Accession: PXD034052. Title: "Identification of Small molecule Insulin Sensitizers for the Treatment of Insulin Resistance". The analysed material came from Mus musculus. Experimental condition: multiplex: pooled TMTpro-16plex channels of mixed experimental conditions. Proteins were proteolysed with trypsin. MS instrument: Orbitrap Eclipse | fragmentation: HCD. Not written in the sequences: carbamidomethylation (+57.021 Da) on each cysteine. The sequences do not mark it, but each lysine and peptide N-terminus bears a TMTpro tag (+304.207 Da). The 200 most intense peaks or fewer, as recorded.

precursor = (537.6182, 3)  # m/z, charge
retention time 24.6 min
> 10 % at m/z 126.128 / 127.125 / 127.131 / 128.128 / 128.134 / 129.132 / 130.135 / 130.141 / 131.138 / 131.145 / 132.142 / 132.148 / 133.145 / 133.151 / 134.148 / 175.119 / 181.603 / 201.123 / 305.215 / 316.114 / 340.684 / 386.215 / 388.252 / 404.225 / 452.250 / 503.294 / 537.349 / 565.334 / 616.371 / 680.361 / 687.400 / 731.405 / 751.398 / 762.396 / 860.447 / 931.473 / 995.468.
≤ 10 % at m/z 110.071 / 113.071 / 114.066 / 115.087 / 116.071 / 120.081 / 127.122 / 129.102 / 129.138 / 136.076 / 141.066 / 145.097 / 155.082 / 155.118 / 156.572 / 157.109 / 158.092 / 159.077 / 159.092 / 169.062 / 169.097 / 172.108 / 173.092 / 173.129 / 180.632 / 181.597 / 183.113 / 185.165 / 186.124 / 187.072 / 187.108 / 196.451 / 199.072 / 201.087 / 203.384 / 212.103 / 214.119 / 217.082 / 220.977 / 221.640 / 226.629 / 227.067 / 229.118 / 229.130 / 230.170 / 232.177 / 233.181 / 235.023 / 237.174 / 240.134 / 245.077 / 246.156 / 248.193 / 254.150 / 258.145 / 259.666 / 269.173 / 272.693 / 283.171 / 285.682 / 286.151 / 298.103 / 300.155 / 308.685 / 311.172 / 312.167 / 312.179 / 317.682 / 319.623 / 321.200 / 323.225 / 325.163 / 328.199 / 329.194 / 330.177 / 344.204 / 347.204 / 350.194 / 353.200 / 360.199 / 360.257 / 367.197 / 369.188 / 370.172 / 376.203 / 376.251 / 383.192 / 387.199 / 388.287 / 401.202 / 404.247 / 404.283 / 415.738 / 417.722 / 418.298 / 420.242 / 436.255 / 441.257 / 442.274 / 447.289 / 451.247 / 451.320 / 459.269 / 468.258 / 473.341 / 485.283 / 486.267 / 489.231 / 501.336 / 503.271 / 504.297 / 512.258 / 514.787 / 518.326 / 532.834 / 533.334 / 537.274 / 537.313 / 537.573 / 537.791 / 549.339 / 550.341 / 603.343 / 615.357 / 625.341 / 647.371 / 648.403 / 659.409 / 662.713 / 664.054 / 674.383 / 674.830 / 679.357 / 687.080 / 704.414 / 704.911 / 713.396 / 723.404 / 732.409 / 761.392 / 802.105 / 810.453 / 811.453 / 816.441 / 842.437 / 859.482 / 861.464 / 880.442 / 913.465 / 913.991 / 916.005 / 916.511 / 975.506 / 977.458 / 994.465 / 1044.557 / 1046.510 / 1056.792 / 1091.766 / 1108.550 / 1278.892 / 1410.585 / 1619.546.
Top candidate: M(+15.99)LDAEDIVGTAR
ID confidence: confident
Close rivals: none found
Molecular formula: C61[13C]7H116N16[15N]2O24S
Monoisotopic mass: 1609.8306 Da
Error: +1.3 ppm
Explained intensity: 68%
Bond coverage: 11 of 11
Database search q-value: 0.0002
Protein: Alpha-actinin-1 (Actn1, Q7TPR4)
Location: 221-232
Protein's organism: Mus musculus
Precursor neutral mass: 1609.833 Da
Order taken from the database: none
Ions assigned: {"126.128": "tag reporter", "127.122": "tag reporter", "127.125": "tag reporter", "127.131": "tag reporter", "128.128": "tag reporter", "128.134": "tag reporter", "129.132": "tag reporter", "129.138": "tag reporter", "130.135": "tag reporter", "130.141": "tag reporter", "131.138": "tag reporter", "131.145": "tag reporter", "132.142": "tag reporter", "132.148": "tag reporter", "133.145": "tag reporter", "133.151": "tag reporter", "134.148": "tag reporter", "141.066": "internal GT-H2O", "145.097": "internal TA-CO", "155.082": "internal TA-H2O", "157.109": "y1-H2O", "158.092": "y1-NH3", "159.077": "internal GT", "173.092": "internal TA", "175.119": "y1", "187.072": "internal DA", "201.087": "internal AE", "201.123": "internal LD-CO", "217.082": "internal ED-CO", "227.067": "internal ED-H2O", "229.118": "internal LD", "229.130": "y2-NH3", "240.134": "internal VGT-H2O", "245.077": "internal ED", "246.156": "y2", "258.145": "internal VGT", "298.103": "internal DAE-H2O", "300.155": "internal LDA", "305.215": "cleaved tag", "316.114": "internal DAE", "329.194": "y3-H2O", "330.177": "y3-NH3", "347.204": "y3", "386.215": "y4-H2O", "387.199": "y4-NH3", "404.225": "y4", "452.250": "b1", "485.283": "y5-H2O", "486.267": "y5-NH3", "501.336": "b2-CH4SO", "503.294": "y5", "504.297": "y5 isotope", "565.334": "b2", "680.361": "b3", "687.400": "b4-CH4SO", "713.396": "y7-H2O", "723.404": "a4", "731.405": "y7", "732.409": "y7 isotope", "751.398": "b4", "816.441": "b5-CH4SO", "842.437": "y8-H2O", "860.447": "y8", "880.442": "b5", "931.473": "b6-CH4SO", "977.458": "b6-H2O", "995.468": "b6", "1044.557": "b7-CH4SO", "1046.510": "y10", "1108.550": "b7"}